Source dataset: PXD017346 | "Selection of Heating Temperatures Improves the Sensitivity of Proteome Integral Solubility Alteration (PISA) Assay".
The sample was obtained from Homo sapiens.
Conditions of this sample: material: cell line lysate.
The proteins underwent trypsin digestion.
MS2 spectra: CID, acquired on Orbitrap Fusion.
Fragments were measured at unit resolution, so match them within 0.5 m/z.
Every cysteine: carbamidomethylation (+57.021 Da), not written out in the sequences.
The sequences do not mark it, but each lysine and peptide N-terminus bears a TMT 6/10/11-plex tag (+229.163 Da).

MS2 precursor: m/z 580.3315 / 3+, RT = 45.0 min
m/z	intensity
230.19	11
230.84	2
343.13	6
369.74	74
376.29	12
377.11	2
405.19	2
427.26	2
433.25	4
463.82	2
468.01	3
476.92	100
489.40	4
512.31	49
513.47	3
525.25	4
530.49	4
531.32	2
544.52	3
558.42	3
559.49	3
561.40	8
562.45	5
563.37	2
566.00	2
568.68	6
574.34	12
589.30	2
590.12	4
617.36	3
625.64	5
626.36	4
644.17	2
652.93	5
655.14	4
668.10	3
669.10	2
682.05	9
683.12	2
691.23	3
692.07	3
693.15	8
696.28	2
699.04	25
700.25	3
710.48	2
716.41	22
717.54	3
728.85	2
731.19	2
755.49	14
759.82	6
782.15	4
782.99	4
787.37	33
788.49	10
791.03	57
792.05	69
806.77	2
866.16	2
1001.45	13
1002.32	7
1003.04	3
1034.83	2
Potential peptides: no confident match
Precursor neutral mass: 1737.973 Da